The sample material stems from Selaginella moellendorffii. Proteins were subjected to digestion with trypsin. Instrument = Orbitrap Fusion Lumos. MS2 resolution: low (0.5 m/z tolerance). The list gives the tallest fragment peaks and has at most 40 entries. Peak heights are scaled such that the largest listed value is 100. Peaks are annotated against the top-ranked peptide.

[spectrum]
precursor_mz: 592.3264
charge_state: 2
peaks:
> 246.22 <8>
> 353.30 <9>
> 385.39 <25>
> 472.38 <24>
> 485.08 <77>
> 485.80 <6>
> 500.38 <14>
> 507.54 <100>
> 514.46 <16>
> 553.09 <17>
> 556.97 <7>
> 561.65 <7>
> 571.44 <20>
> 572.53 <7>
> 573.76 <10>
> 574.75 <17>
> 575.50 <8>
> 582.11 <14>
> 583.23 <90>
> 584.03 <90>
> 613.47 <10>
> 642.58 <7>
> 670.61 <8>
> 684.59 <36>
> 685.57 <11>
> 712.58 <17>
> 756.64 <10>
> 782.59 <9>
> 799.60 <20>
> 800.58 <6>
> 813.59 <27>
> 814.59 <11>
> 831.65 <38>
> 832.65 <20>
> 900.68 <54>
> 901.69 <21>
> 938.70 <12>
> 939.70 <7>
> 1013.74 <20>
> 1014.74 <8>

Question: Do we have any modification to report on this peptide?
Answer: No, nothing to report.

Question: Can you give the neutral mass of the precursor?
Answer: 1182.638 Da, found by subtracting 1.00728 from the m/z and multiplying the difference by 2.

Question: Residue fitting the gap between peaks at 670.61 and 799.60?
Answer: The residue mass of glutamate (E) is 129.04, which matches the gap of 128.99.

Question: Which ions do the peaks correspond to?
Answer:
b4-H2O	353.30
y3	385.39
y9²⁺	507.54
y4	514.46
y10²⁺	556.97
precursor-H2O²⁺	583.23
b7	670.61
y6	756.64
b8-NH3	782.59
b8	799.60
b8 isotope	800.58
y7	813.59
y7 isotope	814.59
y8	900.68
y8 isotope	901.69
y9	1013.74
y9 isotope	1014.74

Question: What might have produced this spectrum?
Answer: AVLSGNQEPLR - 99%